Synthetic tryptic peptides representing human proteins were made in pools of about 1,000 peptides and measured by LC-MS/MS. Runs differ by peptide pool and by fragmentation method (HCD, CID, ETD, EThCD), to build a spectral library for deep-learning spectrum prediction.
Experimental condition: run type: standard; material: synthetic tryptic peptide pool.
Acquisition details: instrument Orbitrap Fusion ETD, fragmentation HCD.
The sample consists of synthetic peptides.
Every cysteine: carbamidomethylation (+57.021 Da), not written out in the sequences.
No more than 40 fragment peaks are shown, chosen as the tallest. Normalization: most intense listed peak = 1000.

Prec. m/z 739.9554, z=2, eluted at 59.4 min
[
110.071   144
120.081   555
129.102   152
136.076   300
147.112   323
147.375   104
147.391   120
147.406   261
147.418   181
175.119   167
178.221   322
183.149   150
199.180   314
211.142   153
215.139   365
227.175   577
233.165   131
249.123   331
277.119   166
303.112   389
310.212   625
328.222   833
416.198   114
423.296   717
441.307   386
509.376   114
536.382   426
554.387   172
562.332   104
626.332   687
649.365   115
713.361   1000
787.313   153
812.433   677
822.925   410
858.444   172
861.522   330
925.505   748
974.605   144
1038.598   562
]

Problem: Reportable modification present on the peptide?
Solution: Yes. What should be reported: oxidation on M12.

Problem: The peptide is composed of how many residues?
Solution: Residue count: 13.

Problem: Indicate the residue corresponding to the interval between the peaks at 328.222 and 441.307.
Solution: Gap of 113.085 observed, consistent with residue mass 113.084 for leucine or isoleucine (L/I).

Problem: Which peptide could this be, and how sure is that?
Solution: {"LLTILLVSPILM[Oxidation]H": "very strong"}

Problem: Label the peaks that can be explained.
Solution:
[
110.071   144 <H immonium>
120.081   555 <unassigned>
129.102   152 <unassigned>
136.076   300 <unassigned>
147.112   323 <unassigned>
147.375   104 <unassigned>
147.391   120 <unassigned>
147.406   261 <unassigned>
147.418   181 <unassigned>
175.119   167 <unassigned>
178.221   322 <unassigned>
183.149   150 <internal-PI-CO>
199.180   314 <a2>
211.142   153 <internal-PI>
215.139   365 <internal-LT>
227.175   577 <b2>
233.165   131 <unassigned>
249.123   331 <unassigned>
277.119   166 <unassigned>
303.112   389 <y2>
310.212   625 <b3-H2O>
328.222   833 <b3>
416.198   114 <y3>
423.296   717 <b4-H2O>
441.307   386 <b4>
509.376   114 <unassigned>
536.382   426 <b5-H2O>
554.387   172 <b5>
562.332   104 <y5-CH4SO>
626.332   687 <y5>
649.365   115 <y6-CH4SO>
713.361   1000 <y6>
787.313   153 <unassigned>
812.433   677 <y7>
822.925   410 <unassigned>
858.444   172 <unassigned>
861.522   330 <y8-CH4SO>
925.505   748 <y8>
974.605   144 <y9-CH4SO>
1038.598   562 <y9>
]

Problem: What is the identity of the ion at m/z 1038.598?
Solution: The peak at m/z 1038.598 is y9: the last 9 residues (LLVSPILMH), charge 1+.

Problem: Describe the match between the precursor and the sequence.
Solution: The theoretical value, m/z 739.9544, yields a relative error of +1.4 ppm.

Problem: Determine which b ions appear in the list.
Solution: b2, b3, b4 and b5.